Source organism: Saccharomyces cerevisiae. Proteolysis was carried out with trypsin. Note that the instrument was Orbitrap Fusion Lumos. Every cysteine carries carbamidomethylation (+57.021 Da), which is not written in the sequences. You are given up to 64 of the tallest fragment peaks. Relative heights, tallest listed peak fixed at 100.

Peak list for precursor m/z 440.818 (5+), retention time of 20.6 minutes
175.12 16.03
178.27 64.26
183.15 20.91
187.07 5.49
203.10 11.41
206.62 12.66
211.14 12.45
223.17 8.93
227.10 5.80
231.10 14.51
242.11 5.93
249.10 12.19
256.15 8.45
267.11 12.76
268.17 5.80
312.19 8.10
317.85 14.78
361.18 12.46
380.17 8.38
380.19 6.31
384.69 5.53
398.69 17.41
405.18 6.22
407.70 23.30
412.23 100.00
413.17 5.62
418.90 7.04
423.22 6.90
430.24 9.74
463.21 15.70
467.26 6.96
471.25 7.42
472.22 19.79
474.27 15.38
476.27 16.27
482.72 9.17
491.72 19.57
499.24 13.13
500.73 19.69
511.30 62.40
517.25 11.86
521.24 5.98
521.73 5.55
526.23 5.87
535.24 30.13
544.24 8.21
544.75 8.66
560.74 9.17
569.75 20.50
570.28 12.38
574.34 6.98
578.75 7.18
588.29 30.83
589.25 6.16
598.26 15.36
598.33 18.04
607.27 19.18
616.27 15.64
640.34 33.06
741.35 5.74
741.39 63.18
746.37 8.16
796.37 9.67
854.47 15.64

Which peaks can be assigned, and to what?
175.12,y1 +R
430.24,y4 +GTP
267.11,b2 +EH
380.19,b3 +L
517.25,b4 +H
588.29,b5 +A
407.70,b7^2+ +PE
472.22,b8^2+ +E
500.73,b9^2+ +G
544.24,b10^2+ +S
616.27,b12^2+ +SG
412.23,y4-18
206.62,y4-18^2+
511.30,y5-18
256.15,y5-18^2+
640.34,y6-18
741.39,y7-18
854.47,y8-18
476.27,y9-18^2+
249.10,b2-18
499.24,b4-18
570.28,b5-18
796.37,b7-18
398.69,b7-18^2+
463.21,b8-18^2+
491.72,b9-18^2+
535.24,b10-18^2+
578.75,b11-18^2+
607.27,b12-18^2+
183.15,internal PL-28
187.07,internal EG
203.10,internal TE-28
211.14,internal PL
227.10,internal PE
231.10,internal TE
242.11,internal SGP
268.17,internal GPL
312.19,internal PLT
413.17,internal PEEG
544.75,b10^2+ M+1

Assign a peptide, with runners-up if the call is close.
- EHLHAPEEGSSGPLTEVGTPR (confident)

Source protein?
DNA replication licensing factor MCM3 (MCM3, P24279), residues 850 to 870.